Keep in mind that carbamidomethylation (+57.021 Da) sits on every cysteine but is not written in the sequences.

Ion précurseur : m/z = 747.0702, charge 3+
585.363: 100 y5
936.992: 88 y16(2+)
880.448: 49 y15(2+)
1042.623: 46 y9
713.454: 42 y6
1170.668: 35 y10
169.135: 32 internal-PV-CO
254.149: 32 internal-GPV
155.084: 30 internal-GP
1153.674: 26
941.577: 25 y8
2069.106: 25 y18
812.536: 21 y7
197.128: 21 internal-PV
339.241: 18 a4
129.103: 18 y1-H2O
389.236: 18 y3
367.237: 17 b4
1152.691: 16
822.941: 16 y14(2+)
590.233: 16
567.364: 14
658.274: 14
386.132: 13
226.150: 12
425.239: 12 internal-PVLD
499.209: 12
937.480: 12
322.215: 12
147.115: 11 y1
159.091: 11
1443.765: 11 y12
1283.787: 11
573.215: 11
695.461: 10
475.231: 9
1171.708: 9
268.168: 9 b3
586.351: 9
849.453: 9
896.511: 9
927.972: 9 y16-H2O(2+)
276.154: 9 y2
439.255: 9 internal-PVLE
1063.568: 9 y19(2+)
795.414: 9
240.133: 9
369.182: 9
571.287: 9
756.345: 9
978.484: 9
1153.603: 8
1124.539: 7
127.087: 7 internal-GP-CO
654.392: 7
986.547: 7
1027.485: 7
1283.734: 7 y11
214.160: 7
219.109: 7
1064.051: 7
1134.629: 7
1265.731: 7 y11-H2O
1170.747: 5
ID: IGPVLDSNCLQTEVKPVLEK
Assignment confidence: very high, 99%
Also possible: none
PTMs: only the fixed ones; Monoisotopic mass: 2238.1930 Da; Matched intensity: 67%; Backbone bonds with an ion: 17 of 19; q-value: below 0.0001; Order not fixed by the main ion series: S7-N8, P16-V17

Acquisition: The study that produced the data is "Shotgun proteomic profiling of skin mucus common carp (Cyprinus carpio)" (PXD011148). Organism: Cyprinus carpio. Sample conditions: material: skin mucus; treatment: Ichthyophthirius multifiliis exposure by cohabitation; time: 9 days post-exposure; group: exposed 9 days. Proteins were cut into peptides with trypsin. Run on TripleTOF 5600.